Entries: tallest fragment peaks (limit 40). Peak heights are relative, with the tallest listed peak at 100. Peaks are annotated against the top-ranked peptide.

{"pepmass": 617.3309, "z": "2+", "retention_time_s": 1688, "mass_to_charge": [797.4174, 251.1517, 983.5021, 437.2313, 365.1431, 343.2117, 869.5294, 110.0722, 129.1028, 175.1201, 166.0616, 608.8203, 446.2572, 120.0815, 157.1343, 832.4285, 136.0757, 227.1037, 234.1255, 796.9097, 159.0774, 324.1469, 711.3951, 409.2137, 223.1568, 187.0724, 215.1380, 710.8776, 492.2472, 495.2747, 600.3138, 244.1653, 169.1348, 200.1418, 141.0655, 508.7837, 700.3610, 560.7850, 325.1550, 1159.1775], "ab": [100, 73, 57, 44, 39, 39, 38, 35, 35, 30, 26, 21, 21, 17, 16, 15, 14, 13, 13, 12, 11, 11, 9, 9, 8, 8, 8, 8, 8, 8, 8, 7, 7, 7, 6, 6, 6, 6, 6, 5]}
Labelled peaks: y(1) +R = 175.1201; y(3) +PA = 343.2117; y(6) +LED = 700.3610; y(7) +P = 797.4174; y(8) +W = 983.5021; y(8)²⁺ = 492.2472; y(9)²⁺ +H = 560.7850; b(2) +IH = 251.1517; b(3) +W = 437.2313; a(2) = 223.1568; p-NH3²⁺ = 608.8203; internal-HW = 324.1469; imm H = 110.0722
Peptide matches: {"IHWPLEDPAR": "highly likely"}
Chemical formula: C57H84N16O15
Matched intensity: 54%
Observed mass: 1232.647 Da

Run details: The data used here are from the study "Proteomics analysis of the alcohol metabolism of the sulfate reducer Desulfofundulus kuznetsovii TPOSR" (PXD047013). Organism of origin: Desulfofundulus sp. TPOSR. The sample: strain: TPOSR (DSM 110707); genome: GCF_011393055.1; material: cells; treatment: lactate (20 mM) as electron donor; time: mid-exponential phase. Proteins were digested with trypsin. The instrument was Orbitrap Exploris 480, and the fragmentation method was HCD.